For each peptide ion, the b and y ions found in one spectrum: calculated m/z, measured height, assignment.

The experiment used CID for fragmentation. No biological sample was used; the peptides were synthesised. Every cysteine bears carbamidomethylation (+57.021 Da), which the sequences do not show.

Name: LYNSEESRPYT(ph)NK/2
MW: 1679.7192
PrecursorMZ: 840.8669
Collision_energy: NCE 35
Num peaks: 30
261.156 60 y2
277.155 40 b2
391.198 50 b3
442.170 50 y3
473.213 130 y7^2+
478.230 50 b4
490.228 30 b8^2+
537.734 70 y8^2+
602.256 20 y9^2+
605.233 110 y4
607.272 60 b5
620.286 20 b10^2+
645.772 70 y10^2+
702.286 609 y5
710.793 50 b11^2+
736.315 160 b6
767.814 110 b12^2+
784.325 180 y12^2+
823.347 999 b7
858.387 40 y6
945.419 120 y7
979.448 959 b8
1074.462 60 y8
1076.501 120 b9
1203.504 20 y9
1239.564 270 b10
1290.536 50 y10
1404.579 20 y11
1420.578 20 b11
1534.621 60 b12

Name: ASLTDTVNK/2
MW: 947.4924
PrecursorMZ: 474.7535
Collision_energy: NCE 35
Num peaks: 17
147.113 10 y1
159.076 110 b2
261.156 80 y2
272.160 50 b3
360.224 40 y3
373.208 200 b4
395.719 709 y7^2+
439.235 100 y8^2+
461.272 100 y4
488.235 50 b5
576.299 430 y5
589.283 40 b6
677.346 999 y6
688.351 40 b7
790.430 569 y7
802.394 50 b8
877.463 50 y8

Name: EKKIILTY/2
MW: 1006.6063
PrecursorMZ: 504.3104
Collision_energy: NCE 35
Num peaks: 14
182.081 539 y1
258.145 20 b2
283.129 999 y2
363.250 10 b6^2+
386.240 40 b3
396.213 799 y3
413.773 250 b7^2+
439.789 410 y7^2+
509.297 20 y4
612.408 180 b5
622.381 30 y5
725.492 330 b6
750.476 270 y6
826.540 280 b7

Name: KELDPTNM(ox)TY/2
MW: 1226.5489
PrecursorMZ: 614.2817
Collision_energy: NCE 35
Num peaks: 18
182.081 28 y1
258.145 28 b2
283.129 389 y2
292.158 28 b5^2+
371.229 278 b3
430.164 83 y3
473.221 83 b8^2+
486.256 999 b4
523.745 721 b9^2+
544.207 111 y4
583.309 555 b5
645.255 28 y5
684.356 111 b6
742.308 943 y6
798.399 250 b7
857.335 305 y7
945.435 444 b8
1046.482 166 b9

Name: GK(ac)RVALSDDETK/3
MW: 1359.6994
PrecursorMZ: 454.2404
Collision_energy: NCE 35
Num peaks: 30
147.113 240 y1
189.105 40 y3^2+
192.621 10 b3^2+
228.134 230 b2
242.156 120 b4^2+
248.160 170 y2
277.674 330 b5^2+
304.132 30 y5^2+
334.216 739 b6^2+
347.648 280 y6^2+
377.203 190 y3
384.235 250 b3
404.190 360 y7^2+
435.246 300 b8^2+
439.709 120 y8^2+
483.304 140 b4
489.243 20 y9^2+
492.230 170 y4
492.759 90 b9^2+
554.341 390 b5
557.280 220 b10^2+
567.293 290 y10^2+
607.257 370 y5
607.804 490 b11^2+
652.346 40 y11^2+
667.425 180 b6
694.289 999 y6
754.457 20 b7
807.373 370 y7
878.410 40 y8